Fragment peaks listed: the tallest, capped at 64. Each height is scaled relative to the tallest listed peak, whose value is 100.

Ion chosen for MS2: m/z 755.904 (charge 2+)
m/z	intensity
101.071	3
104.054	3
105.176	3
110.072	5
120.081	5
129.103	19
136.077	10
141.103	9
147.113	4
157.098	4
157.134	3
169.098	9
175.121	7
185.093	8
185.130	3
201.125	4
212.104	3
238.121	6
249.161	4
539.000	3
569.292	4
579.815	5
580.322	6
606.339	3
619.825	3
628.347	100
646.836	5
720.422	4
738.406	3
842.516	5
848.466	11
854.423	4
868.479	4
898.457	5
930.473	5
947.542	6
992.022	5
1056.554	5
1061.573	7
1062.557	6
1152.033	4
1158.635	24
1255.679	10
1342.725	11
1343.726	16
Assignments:
m/z 175.121: y1
m/z 606.339: y5
m/z 848.466: y7
m/z 947.542: y8
m/z 1061.573: y9
m/z 1158.635: y10
m/z 579.815: y10²⁺
m/z 1255.679: y11
m/z 628.347: y11²⁺
m/z 1342.725: y12
m/z 169.098: b2
m/z 619.825: y11-NH3²⁺
m/z 238.121: b3-H2O
m/z 141.103: a2
m/z 157.098: PS-CO internal
m/z 185.093: PS internal
m/z 212.104: PN internal
m/z 120.081: Imm-F
m/z 580.322: y10²⁺+i
m/z 1343.726: y12+i
Leading candidate: APSPPNVEILNGFR
Chance of being right: 90%
Modifications: none; Calculated mass: 1509.7940 Da; Backbone bonds with an ion: 8 of 13; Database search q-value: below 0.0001; From protein: AIR synthase related protein, C-terminal domain (DEACI_1918, A0A8S0WNE0); Organism: Acididesulfobacillus acetoxydans; Precursor neutral mass: 1509.793 Da

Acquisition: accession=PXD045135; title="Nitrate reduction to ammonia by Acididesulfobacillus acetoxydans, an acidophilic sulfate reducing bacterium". Origin (species): Acididesulfobacillus acetoxydans. The proteins were cleaved with trypsin. Spectra were recorded on Orbitrap Exploris 480 using HCD fragmentation.